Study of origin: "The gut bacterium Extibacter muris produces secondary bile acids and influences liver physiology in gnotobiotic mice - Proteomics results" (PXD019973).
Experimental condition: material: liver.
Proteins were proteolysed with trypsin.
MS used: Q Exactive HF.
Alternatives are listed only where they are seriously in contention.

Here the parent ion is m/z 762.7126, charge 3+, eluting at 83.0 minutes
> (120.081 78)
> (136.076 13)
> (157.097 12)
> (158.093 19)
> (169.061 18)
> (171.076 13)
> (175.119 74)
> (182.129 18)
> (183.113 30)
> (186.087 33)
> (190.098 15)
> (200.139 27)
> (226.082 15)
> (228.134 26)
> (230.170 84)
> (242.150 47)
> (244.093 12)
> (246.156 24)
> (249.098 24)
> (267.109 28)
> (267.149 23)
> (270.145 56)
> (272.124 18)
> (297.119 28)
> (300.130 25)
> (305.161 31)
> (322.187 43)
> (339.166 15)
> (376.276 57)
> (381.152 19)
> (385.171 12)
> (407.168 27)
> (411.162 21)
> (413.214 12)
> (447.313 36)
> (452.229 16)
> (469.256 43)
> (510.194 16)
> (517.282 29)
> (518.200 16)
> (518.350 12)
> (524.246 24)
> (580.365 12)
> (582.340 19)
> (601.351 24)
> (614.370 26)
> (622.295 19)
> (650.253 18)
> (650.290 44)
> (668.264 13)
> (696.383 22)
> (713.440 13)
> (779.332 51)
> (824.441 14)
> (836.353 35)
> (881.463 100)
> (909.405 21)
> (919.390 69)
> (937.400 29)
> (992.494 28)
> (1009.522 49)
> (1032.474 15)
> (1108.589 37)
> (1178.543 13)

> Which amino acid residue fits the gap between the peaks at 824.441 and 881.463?
Observed difference: 57.022. Matching residue: glycine (G). Residue mass: 57.021.

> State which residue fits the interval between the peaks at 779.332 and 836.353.
The residue matching the gap of 57.021 is glycine (G), residue mass 57.021.

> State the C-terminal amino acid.
R = arginine.

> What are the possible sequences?
[Acetyl]-AGVDQHEGTIQVQGQNLFFR (99%)

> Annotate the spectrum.
120.081 is imm(F); 157.097 is int. GV; 158.093 is y1-NH3; 171.076 is b2; 175.119 is y1; 186.087 is int. QG; 200.139 is int. QV-CO; 228.134 is int. QV; 242.150 is a3; 244.093 is int. DQ; 249.098 is int. HE-H2O; 267.109 is int. HE; 270.145 is b3; 272.124 is int. GVD; 300.130 is int. GQN; 305.161 is y2-NH3; 322.187 is y2; 381.152 is int. DQH; 385.171 is b4; 413.214 is int. QVQG; 452.229 is y3-NH3; 469.256 is y3; 510.194 is int. DQHE; 582.340 is y4; 622.295 is a6; 650.290 is b6; 696.383 is y5; 779.332 is b7; 824.441 is y6; 836.353 is b8; 881.463 is y7; 909.405 is a9; 919.390 is b9-H2O; 937.400 is b9; 992.494 is y8-NH3; 1009.522 is y8; 1032.474 is b10-H2O; 1108.589 is y9; 1178.543 is b11

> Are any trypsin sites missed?
No.